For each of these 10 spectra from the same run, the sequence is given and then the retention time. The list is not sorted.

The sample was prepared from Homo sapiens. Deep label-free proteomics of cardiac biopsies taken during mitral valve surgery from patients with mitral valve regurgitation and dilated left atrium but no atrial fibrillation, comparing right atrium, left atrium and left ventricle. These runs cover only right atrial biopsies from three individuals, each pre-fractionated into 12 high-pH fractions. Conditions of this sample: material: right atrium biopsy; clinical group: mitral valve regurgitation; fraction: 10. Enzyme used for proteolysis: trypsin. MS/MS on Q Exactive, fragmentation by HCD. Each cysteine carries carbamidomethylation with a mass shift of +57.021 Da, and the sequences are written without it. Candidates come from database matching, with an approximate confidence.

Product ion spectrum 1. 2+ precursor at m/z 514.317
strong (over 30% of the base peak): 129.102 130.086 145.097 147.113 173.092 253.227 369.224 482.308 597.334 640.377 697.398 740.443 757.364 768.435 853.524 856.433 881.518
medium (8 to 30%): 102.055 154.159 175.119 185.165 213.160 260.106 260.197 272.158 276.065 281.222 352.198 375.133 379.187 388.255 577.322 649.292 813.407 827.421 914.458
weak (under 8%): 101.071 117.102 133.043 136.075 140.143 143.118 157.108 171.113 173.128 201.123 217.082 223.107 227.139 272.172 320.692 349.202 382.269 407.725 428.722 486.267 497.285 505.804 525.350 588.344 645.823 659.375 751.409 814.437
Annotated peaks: 147.113 = y1, 260.197 = y2, 388.255 = y4, 659.375 = y7, 525.350 = b5, 640.377 = b6, 320.692 = b6++, 697.398 = b7, 349.202 = b7++, 768.435 = b8, 881.518 = b9, 129.102 = y1-H2O, 130.086 = y1-NH3, 751.409 = b8-NH3, 740.443 = a8, 853.524 = a9, 505.804 = precursor-NH3++
Possible peptides:
* RIVGVDGAIK	confident, 99%
Apparently also in the isolation window: TAVCDIPPR (2+), giving 173.092 = b2, 175.119 = y1, 272.158 = b3, 272.172 = y2, 369.224 = y3, 482.308 = y4, 597.334 = y5, 757.364 = y6, 856.433 = y7
tR = 20.5 min

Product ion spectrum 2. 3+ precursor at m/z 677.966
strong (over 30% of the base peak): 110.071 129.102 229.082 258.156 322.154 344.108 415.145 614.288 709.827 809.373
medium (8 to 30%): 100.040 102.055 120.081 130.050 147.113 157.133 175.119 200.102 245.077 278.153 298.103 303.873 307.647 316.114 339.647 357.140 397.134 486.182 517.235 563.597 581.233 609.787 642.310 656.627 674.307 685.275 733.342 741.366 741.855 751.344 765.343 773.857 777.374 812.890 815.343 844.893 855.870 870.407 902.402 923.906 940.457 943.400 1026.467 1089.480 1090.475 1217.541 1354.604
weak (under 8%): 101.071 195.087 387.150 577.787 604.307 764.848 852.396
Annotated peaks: 175.119 = y1, 322.154 = y2, 581.233 = y5, 339.647 = y6++, 815.343 = y7, 943.400 = y8, 1090.475 = y9, 609.787 = y10++, 674.307 = y11++, 709.827 = y12++, 773.857 = y13++, 809.373 = y14++, 844.893 = y15++, 563.597 = y15+++, 902.402 = y16++, 100.040 = b1, 229.082 = b2, 344.108 = b3, 415.145 = b4, 486.182 = b5, 685.275 = b7, 1089.480 = b10, 1217.541 = b11, 1354.604 = b12, 855.870 = b16++, 258.156 = y2-CH4SO, 517.235 = y5-CH4SO, 614.288 = y6-CH4SO, 307.647 = y6-CH4SO++, 751.344 = y7-CH4SO, 1026.467 = y9-CH4SO, 577.787 = y10-CH4SO++, 642.310 = y11-CH4SO++, 741.855 = y13-CH4SO++, 764.848 = y13-H2O++, 765.343 = y13-NH3++, 777.374 = y14-CH4SO++, 812.890 = y15-CH4SO++, 870.407 = y16-CH4SO++, 397.134 = b4-H2O, 316.114 = a3, 387.150 = a4, 656.627 = precursor-CH4SO+++, 200.102 = int(AQ), 245.077 = int(ED), 357.140 = int(PGSD), 101.071 = imm. Q, 102.055 = imm. E, 110.071 = imm. H, 120.081 = imm. F
Possible peptides:
* [Acetyl]-GEDAAQAEKFQHPGSDM[Oxidation]R	confident, 99%
tR = 23.1 min

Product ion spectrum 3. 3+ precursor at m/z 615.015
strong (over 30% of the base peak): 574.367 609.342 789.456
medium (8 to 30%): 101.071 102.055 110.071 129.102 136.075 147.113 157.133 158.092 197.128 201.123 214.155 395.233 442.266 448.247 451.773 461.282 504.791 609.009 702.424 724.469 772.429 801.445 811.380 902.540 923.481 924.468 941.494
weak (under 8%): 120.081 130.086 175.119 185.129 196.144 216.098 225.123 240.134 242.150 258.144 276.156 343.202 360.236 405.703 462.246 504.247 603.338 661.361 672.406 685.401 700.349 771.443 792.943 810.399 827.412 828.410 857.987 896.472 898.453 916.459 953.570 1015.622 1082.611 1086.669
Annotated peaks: 147.113 = y1, 360.236 = y3, 461.282 = y4, 574.367 = y5, 702.424 = y6, 789.456 = y7, 395.233 = y7++, 902.540 = y8, 451.773 = y8++, 1015.622 = y9, 1086.669 = y10, 672.406 = y12++, 801.445 = y14++, 857.987 = y15++, 242.150 = b2, 828.410 = b7, 941.494 = b8, 129.102 = y1-H2O, 130.086 = y1-NH3, 685.401 = y6-NH3, 771.443 = y7-H2O, 772.429 = y7-NH3, 225.123 = b2-NH3, 810.399 = b7-H2O, 811.380 = b7-NH3, 405.703 = b7-H2O++, 923.481 = b8-H2O, 924.468 = b8-NH3, 462.246 = b8-H2O++, 101.071 = a1, 214.155 = a2, 343.202 = a3, 609.009 = precursor-H2O+++, 609.342 = precursor-NH3+++, 157.133 = int(AL-CO), 185.129 = int(AL), 201.123 = int(IS), 216.098 = int(SQ), 240.134 = int(EK-H2O), 258.144 = int(EK), 442.266 = int(KEAL), 102.055 = imm. E
Possible peptides:
* QLEEKEALISQLTRGK	confident, 99%
tR = 36.8 min

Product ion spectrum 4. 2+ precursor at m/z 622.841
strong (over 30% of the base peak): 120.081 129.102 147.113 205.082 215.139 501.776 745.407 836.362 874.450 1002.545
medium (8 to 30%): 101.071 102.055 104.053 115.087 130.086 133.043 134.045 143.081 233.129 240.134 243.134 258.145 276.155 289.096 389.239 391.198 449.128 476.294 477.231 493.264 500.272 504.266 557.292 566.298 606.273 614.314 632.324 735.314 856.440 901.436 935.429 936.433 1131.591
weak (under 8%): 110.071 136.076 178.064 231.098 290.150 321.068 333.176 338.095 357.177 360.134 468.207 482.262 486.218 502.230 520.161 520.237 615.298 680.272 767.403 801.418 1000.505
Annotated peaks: 147.113 = y1, 276.155 = y2, 389.239 = y3, 504.266 = y4, 632.324 = y5, 745.407 = y6, 874.450 = y7, 1002.545 = y8, 501.776 = y8++, 1131.591 = y9, 566.298 = y9++, 243.134 = b2, 500.272 = b4, 856.440 = b7, 129.102 = y1-H2O, 130.086 = y1-NH3, 258.145 = y2-H2O, 614.314 = y5-H2O, 615.298 = y5-NH3, 493.264 = y8-NH3++, 557.292 = y9-H2O++, 482.262 = b4-H2O, 215.139 = a2, 357.177 = int(IQD), 486.218 = int(EIQD), 101.071 = imm. Q, 102.055 = imm. E
Possible peptides:
* LEKEIQDLEK	confident, 99%
tR = 23.7 min

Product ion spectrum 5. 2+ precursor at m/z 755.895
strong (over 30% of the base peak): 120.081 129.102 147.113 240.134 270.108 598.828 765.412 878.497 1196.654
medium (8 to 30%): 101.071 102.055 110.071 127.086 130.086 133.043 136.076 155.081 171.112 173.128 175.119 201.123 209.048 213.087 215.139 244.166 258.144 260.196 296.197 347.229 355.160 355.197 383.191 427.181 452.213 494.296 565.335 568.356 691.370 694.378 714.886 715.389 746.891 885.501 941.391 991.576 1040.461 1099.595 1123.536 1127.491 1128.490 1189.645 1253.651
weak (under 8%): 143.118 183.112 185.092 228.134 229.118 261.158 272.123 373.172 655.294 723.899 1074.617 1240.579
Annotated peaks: 147.113 = y1, 260.196 = y2, 347.229 = y3, 494.296 = y4, 565.335 = y5, 694.378 = y6, 765.412 = y7, 878.497 = y8, 991.576 = y9, 1253.651 = y11, 691.370 = y12++, 258.144 = b2, 373.172 = b3, 129.102 = y1-H2O, 130.086 = y1-NH3, 1074.617 = y10-CH4SO, 1189.645 = y11-CH4SO, 240.134 = b2-H2O, 355.160 = b3-H2O, 102.055 = a1, 723.899 = precursor-CH4SO++, 746.891 = precursor-H2O++, 272.123 = int(AEA), 120.081 = imm. F
Possible peptides:
* EKDM[Oxidation]LLAEAFSLK	confident, 99%
tR = 50.0 min

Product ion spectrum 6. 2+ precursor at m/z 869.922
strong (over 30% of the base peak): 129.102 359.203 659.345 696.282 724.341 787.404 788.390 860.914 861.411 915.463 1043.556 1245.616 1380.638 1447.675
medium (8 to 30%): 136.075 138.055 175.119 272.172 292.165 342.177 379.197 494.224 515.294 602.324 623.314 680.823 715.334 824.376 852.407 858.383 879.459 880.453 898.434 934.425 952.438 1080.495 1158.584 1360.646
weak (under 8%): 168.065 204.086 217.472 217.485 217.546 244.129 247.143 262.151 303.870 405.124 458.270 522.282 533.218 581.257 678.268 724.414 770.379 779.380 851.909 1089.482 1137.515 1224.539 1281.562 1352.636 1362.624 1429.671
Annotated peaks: 175.119 = y1, 262.151 = y2, 359.203 = y3, 458.270 = y4, 515.294 = y5, 602.324 = y6, 659.345 = y7, 787.404 = y8, 915.463 = y9, 1043.556 = y10, 522.282 = y10++, 1158.584 = y11, 1245.616 = y12, 623.314 = y12++, 1360.646 = y13, 680.823 = y13++, 1447.675 = y14, 724.341 = y14++, 788.390 = y15++, 292.165 = b2, 379.197 = b3, 494.224 = b4, 581.257 = b5, 696.282 = b6, 824.376 = b7, 952.438 = b8, 1080.495 = b9, 1137.515 = b10, 1224.539 = b11, 1281.562 = b12, 1380.638 = b13, 342.177 = y3-NH3, 770.379 = y8-NH3, 898.434 = y9-NH3, 1429.671 = y14-H2O, 715.334 = y14-H2O++, 779.380 = y15-H2O++, 678.268 = b6-H2O, 934.425 = b8-H2O, 1362.624 = b13-H2O, 1352.636 = a13, 860.914 = precursor-H2O++, 861.411 = precursor-NH3++, 244.129 = int(DK), 405.124 = int(SDSD), 136.075 = imm. Y
Possible peptides:
* YKSDSDKQQGSGVPSR	confident, 99%
tR = 7.3 min

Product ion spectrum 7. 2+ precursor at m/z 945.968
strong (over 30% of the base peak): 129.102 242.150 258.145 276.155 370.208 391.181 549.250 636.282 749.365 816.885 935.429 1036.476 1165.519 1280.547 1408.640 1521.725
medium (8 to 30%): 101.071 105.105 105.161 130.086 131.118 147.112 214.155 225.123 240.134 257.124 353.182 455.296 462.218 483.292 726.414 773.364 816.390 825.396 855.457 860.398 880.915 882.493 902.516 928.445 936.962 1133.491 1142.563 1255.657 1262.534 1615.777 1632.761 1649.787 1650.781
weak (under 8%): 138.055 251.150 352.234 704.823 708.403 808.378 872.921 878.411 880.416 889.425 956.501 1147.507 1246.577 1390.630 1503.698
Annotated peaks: 147.112 = y1, 276.155 = y2, 391.181 = y3, 462.218 = y4, 549.250 = y5, 636.282 = y6, 749.365 = y7, 878.411 = y8, 935.429 = y9, 1036.476 = y10, 1165.519 = y11, 1280.547 = y12, 1408.640 = y13, 704.823 = y13++, 1521.725 = y14, 1649.787 = y15, 825.396 = y15++, 889.425 = y16++, 242.150 = b2, 370.208 = b3, 483.292 = b4, 726.414 = b6, 855.457 = b7, 956.501 = b8, 1142.563 = b10, 1255.657 = b11, 1615.777 = b15, 872.921 = b16++, 129.102 = y1-H2O, 130.086 = y1-NH3, 258.145 = y2-H2O, 860.398 = y8-H2O, 1147.507 = y11-H2O, 1262.534 = y12-H2O, 1390.630 = y13-H2O, 1632.761 = y15-NH3, 816.390 = y15-H2O++, 816.885 = y15-NH3++, 880.416 = y16-H2O++, 880.915 = y16-NH3++, 225.123 = b2-NH3, 353.182 = b3-NH3, 708.403 = b6-H2O, 214.155 = a2, 455.296 = a4, 936.962 = precursor-H2O++, 257.124 = int(QQ), 101.071 = imm. Q, 1650.781 = y15 isotope
Possible peptides:
* LQQLKDETGELSSADEK	confident, 99%
tR = 26.2 min

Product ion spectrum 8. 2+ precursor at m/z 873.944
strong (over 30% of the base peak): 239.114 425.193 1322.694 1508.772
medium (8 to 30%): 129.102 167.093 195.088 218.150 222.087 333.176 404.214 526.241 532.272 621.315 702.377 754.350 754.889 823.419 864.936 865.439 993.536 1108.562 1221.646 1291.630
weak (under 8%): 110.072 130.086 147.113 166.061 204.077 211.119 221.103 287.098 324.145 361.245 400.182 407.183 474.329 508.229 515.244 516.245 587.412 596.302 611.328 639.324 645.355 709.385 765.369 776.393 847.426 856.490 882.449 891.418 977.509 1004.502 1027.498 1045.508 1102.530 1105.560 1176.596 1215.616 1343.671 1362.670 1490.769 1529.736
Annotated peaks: 147.113 = y1, 218.150 = y2, 333.176 = y3, 404.214 = y4, 532.272 = y5, 645.355 = y6, 702.377 = y7, 865.439 = y8, 993.536 = y9, 1108.562 = y10, 1221.646 = y11, 611.328 = y11++, 1322.694 = y12, 1508.772 = y13, 754.889 = y13++, 823.419 = y14++, 239.114 = b2, 425.193 = b3, 526.241 = b4, 639.324 = b5, 754.350 = b6, 882.449 = b7, 1045.508 = b8, 1102.530 = b9, 1215.616 = b10, 1343.671 = b11, 1529.736 = b13, 765.369 = b13++, 129.102 = y1-H2O, 130.086 = y1-NH3, 515.244 = y5-NH3, 847.426 = y8-H2O, 1490.769 = y13-H2O, 221.103 = b2-H2O, 407.183 = b3-H2O, 508.229 = b4-H2O, 621.315 = b5-H2O, 1027.498 = b8-H2O, 211.119 = a2, 864.936 = precursor-H2O++, 324.145 = int(HW), 516.245 = int(WTLD), 110.072 = imm. H
Possible peptides:
* THWTLDKYGIQADAK	confident, 99%
tR = 33.7 min

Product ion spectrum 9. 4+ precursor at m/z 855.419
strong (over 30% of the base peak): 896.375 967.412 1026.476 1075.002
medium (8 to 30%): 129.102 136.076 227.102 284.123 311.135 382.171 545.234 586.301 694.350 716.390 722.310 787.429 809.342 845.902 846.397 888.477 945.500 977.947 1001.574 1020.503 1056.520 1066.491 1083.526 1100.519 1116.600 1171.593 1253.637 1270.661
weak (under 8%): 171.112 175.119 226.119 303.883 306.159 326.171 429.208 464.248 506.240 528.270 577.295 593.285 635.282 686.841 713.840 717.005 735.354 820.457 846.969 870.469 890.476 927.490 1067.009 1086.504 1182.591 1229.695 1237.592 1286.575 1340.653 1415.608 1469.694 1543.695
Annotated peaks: 175.119 = y1, 306.159 = y2, 506.240 = y4, 635.282 = y5, 722.310 = y6, 809.342 = y7, 896.375 = y8, 967.412 = y9, 1066.491 = y10, 1286.575 = y12, 1415.608 = y13, 977.947 = y17++, 1026.476 = y18++, 1075.002 = y19++, 717.005 = y19+++, 1237.592 = y22++, 716.390 = b7, 787.429 = b8, 888.477 = b9, 945.500 = b10, 1171.593 = b12, 586.301 = b12++, 1270.661 = b13, 870.469 = b9-H2O, 927.490 = b10-H2O, 464.248 = b10-H2O++, 577.295 = b12-H2O++, 1253.637 = b13-NH3, 1340.653 = b26-NH3++, 171.112 = int(VA), 227.102 = int(PE), 284.123 = int(GPE), 326.171 = int(PEV), 136.076 = imm. Y
Possible peptides:
* KTQASTVATGPEVPPPWKQEGYVASSSEAEMR	confident, 99%
tR = 40.1 min

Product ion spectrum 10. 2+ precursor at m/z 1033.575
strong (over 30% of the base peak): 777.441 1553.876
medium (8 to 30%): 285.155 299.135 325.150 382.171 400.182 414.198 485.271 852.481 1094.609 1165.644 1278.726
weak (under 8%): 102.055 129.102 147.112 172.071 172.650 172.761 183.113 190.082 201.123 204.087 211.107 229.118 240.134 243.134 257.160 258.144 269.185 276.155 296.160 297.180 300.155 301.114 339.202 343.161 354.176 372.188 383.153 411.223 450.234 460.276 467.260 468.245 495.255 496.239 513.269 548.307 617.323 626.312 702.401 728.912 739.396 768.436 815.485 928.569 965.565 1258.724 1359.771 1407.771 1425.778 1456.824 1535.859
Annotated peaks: 147.112 = y1, 276.155 = y2, 460.276 = y4, 702.401 = y6, 815.485 = y7, 928.569 = y8, 1258.724 = y11, 1359.771 = y12, 1456.824 = y13, 728.912 = y13++, 1553.876 = y14, 777.441 = y14++, 229.118 = b2, 343.161 = b3, 400.182 = b4, 513.269 = b5, 129.102 = y1-H2O, 258.144 = y2-H2O, 1535.859 = y14-H2O, 768.436 = y14-H2O++, 211.107 = b2-H2O, 325.150 = b3-H2O, 382.171 = b4-H2O, 383.153 = b4-NH3, 495.255 = b5-H2O, 496.239 = b5-NH3, 102.055 = a1, 201.123 = a2, 372.188 = a4, 485.271 = a5, 172.071 = int(NG), 243.134 = int(LE), 285.155 = int(NGI), 296.160 = int(PPT), 300.155 = int(PTT), 626.312 = int(PPTTTQ)
Possible peptides:
* EVNGIPPTTTQILLEALEK	confident, 99%
tR = 56.7 min